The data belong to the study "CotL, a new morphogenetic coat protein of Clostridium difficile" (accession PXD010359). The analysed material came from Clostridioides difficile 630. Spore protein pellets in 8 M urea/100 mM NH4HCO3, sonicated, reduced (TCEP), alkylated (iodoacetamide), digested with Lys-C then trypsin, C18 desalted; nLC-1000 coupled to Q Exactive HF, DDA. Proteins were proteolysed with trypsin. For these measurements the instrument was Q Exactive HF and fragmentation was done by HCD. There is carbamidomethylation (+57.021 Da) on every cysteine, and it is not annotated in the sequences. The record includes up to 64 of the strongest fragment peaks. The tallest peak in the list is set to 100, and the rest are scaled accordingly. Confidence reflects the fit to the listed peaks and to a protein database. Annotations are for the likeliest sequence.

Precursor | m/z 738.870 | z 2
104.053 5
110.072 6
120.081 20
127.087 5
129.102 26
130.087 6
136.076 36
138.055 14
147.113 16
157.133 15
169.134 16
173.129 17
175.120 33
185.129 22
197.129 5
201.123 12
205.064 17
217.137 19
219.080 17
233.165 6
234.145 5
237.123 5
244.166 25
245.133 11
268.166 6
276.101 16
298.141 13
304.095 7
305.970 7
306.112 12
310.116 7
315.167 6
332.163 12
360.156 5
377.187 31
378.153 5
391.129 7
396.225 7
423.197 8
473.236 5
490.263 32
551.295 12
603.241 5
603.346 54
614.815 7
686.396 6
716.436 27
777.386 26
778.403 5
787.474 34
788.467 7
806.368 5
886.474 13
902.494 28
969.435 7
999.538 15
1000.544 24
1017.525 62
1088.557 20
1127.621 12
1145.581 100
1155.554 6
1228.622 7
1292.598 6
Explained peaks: {"Imm-M": 104.053, "a2": 157.133, "int LS-CO": 173.129, "y1": 175.120, "b2": 185.129, "int LS": 201.123, "int M(ox)G": 205.064, "int AM(ox)": 219.080, "b3-CH4SO": 268.166, "int AM(ox)G": 276.101, "b3": 332.163, "y3-NH3": 360.156, "int M(ox)GAD": 391.129, "b5-CH4SO": 396.225, "y4-NH3": 473.236, "y4": 490.263, "y5": 603.346, "y6": 716.436, "y7": 787.474, "y8": 902.494, "y9": 1017.525, "y10": 1088.557, "y11": 1145.581, "y12-CH4SO": 1228.622, "y12": 1292.598}
Rank 1: LAM(ox)GADDAILLSDR (99%)
Bond coverage: 10 of 13
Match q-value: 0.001
Protein match: Electron transfer flavoprotein small subunit (etfB1, Q188I4)
Location: 75-88
Precursor neutral mass: 1475.725 Da
Cleavage: one end was not made by the enzyme
Order taken from the database: L1-A2, L11-D13